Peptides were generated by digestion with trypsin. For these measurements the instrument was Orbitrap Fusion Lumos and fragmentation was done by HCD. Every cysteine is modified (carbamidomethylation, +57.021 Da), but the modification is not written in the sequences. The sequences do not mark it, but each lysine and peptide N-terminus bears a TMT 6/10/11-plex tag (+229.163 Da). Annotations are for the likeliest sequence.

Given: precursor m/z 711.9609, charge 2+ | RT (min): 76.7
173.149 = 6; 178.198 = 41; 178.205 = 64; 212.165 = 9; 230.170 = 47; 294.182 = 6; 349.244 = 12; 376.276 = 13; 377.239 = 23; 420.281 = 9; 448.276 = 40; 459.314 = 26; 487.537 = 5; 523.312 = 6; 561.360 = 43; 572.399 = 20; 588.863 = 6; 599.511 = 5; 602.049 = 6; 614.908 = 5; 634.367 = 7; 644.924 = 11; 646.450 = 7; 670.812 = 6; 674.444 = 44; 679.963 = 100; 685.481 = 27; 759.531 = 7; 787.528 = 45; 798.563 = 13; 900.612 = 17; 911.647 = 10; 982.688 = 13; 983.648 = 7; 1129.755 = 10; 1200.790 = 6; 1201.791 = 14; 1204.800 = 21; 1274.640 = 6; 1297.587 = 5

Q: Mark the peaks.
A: 376.276 y1, 523.312 y2, 377.239 b1, 448.276 b2, 561.360 b3, 674.444 b4, 787.528 b5, 900.612 b6, 459.314 y2-CH4SO, 572.399 y3-CH4SO, 685.481 y4-CH4SO, 798.563 y5-CH4SO, 911.647 y6-CH4SO, 982.688 y7-CH4SO, 983.648 b7-CH4SO, 349.244 a1, 420.281 a2, 646.450 a4, 759.531 a5, 679.963 precursor-CH4SO^2, 230.170 whole tag

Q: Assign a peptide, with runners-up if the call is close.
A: FALLLLM(ox)K, probability 0.99

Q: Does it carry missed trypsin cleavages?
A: None.

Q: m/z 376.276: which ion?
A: m/z 376.276: y1, the last residue (K), charge 1+.

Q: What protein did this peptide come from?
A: Cytochrome P450 2C40 (Cyp2c40, P56657), residues 308 to 315 (other genes whose proteins hold it: 3).

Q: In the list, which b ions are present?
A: b1, b2, b3, b4, b5 and b6.